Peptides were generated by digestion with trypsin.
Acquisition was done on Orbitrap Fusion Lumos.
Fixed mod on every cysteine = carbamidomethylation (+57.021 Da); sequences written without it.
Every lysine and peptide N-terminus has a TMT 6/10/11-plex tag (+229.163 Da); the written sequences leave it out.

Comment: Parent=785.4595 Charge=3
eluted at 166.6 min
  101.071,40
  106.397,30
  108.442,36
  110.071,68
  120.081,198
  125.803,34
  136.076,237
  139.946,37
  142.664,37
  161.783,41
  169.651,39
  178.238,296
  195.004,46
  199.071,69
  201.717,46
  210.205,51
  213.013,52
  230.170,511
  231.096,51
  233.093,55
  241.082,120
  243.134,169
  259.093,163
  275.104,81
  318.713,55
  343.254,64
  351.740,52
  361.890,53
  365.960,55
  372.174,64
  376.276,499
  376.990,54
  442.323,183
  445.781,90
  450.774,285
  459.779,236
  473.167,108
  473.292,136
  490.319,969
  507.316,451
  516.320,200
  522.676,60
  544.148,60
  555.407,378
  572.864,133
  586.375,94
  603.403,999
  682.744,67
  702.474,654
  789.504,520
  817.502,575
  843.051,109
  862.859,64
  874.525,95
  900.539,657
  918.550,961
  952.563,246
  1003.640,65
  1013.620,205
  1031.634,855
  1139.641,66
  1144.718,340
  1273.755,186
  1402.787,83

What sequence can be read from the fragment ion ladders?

Given a precursor m/z of 785.4595 and a charge of 3+, the neutral mass equals 2353.357 Da.

Stepping through the y ions from the C-terminus, beginning from water plus a proton (19.018):
y1 376.276: +357.258 = K(+229.16)
y2 490.319: +114.043 = N
y3 603.403: +113.084 = L/I
y5 789.504: +186.101 = a gap, perhaps S + V
y6 952.563: +163.059 = Y
Last y ion to MH+: 1401.80 = a stretch that the mass alone does not identify

From the N-terminus, the b series, with one proton (1.007) as its origin:
b1 343.254: +342.247 = L/I with the terminal +229.16
b2 442.323: +99.069 = V
b3 555.407: +113.084 = L/I
b4 702.474: +147.067 = F
b5 817.502: +115.028 = D
b6 918.550: +101.048 = T
b7 1031.634: +113.084 = L/I
b8 1144.718: +113.084 = L/I
b9 1273.755: +129.037 = E

From b 1273.755, y 952.563 and the neutral mass: 129.05 = E

The steps fix LVLFDTLLEEY(186.101 Da)LNK, where a mass stands for residues that they leave open. Leu and Ile weigh the same, so both are written L.

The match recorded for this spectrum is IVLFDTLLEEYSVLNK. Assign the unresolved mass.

- SV: calculated 186.100, observed 186.101
Its calculated mass is 2353.355 Da, and the precursor gives 2353.357.

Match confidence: 0.99
Peak identities: y1 at 376.276, y2 at 490.319, y3 at 603.403, y4(2+) at 351.740, y5 at 789.504, y6 at 952.563, b1 at 343.254, b2 at 442.323, b3 at 555.407, b4 at 702.474, b5 at 817.502, b6 at 918.550, b7 at 1031.634, b8 at 1144.718, b9 at 1273.755, y2-17 at 473.292, y3-17 at 586.375, b6-18 at 900.539, b7-18 at 1013.620, a7 at 1003.640, int. EE-28 at 231.096, int. EE-18 at 241.082, int. LE at 243.134, int. EE at 259.093, int. LEE at 372.174, imm(F) at 120.081, imm(Y) at 136.076, whole tag at 230.170